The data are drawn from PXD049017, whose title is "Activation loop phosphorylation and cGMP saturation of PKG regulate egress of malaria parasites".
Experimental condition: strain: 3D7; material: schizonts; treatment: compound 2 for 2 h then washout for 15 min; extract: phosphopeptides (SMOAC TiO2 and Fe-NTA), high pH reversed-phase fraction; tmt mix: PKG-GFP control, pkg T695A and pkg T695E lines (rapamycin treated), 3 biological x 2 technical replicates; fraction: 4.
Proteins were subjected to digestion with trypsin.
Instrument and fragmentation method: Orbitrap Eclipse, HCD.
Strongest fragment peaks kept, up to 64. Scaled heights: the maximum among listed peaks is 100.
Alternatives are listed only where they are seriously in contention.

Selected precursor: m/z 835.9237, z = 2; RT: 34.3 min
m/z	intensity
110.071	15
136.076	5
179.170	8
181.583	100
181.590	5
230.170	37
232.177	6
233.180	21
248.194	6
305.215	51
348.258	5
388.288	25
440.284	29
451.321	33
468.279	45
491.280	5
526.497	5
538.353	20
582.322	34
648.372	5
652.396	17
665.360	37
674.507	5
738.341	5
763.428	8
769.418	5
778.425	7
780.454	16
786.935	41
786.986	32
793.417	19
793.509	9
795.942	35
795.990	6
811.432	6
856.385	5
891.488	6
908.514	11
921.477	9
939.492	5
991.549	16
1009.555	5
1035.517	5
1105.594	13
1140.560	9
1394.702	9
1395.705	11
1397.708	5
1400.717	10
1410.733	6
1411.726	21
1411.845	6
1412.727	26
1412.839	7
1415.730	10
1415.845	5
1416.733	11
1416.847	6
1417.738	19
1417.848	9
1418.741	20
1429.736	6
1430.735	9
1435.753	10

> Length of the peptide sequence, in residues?
It contains 8 residues.

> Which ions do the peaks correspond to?
451.321: y1, 538.353: y2, 652.396: y3, 780.454: y4, 908.514: y5, 468.279: b1, 582.322: b2, 763.428: y4-NH3, 891.488: y5-NH3, 991.549: y6-H3PO4, 1105.594: y7-H3PO4, 665.360: b3-H3PO4, 793.417: b4-H3PO4, 921.477: b5-H3PO4, 1035.517: b6-H3PO4, 440.284: a1, 786.935: p-H3PO4 2+, 136.076: Y immonium, 305.215: cleaved tag

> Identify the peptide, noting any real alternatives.
- [TMTpro]-YNT[Phospho]QQNSK[TMTpro]: almost certain, 99%

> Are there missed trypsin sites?
The peptide contains none.

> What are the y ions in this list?
y1, y2, y3, y4 and y5.

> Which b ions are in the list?
b1 and b2.

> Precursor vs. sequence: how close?
Calc. m/z 835.9234, error +0.4 ppm.